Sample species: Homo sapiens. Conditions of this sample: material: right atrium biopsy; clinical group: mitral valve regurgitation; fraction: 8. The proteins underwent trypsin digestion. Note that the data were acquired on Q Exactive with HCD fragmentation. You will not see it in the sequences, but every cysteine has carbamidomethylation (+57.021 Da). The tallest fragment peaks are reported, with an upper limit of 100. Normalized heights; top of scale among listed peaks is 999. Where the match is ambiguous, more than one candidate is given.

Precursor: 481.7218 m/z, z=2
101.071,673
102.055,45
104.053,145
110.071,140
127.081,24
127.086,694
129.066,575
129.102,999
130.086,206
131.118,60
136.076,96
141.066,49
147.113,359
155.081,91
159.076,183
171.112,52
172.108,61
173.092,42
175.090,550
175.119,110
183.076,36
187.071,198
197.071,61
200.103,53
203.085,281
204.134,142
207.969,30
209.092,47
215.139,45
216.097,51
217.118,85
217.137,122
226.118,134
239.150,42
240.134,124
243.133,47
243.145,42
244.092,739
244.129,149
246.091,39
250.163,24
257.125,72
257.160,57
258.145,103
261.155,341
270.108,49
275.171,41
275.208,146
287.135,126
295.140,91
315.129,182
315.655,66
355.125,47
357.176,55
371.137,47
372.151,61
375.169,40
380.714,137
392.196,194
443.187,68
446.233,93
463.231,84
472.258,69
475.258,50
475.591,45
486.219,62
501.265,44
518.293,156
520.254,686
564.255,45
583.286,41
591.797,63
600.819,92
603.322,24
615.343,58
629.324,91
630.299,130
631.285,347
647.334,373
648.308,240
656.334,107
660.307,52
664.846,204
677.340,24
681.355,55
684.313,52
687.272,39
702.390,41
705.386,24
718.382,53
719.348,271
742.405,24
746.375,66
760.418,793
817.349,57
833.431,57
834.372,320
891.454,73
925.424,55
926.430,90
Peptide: GADAQGAMNK
Match confidence: 99%
Other contenders: none found
Modified residues: none; Bonds covered: 8 of 9; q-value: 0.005; Taxon: Homo sapiens; Precursor neutral mass: 961.429 Da
Ion assignments: 147.113 (y1+), 261.155 (y2+), 392.196 (y3+), 463.231 (y4+), 520.254 (y5+), 648.308 (y6+), 719.348 (y7+), 834.372 (y8+), 129.066 (b2+), 244.092 (b3+), 315.129 (b4+), 443.187 (b5+), 129.102 (y1-H2O+), 130.086 (y1-NH3+), 243.145 (y2-H2O+), 244.129 (y2-NH3+), 375.169 (y3-NH3+), 631.285 (y6-NH3+), 817.349 (y8-NH3+), 101.071 (a2+), 216.097 (a3+), 287.135 (a4+), 257.125 (internal-AQG), 372.151 (internal-DAQG), 104.053 (Imm-M)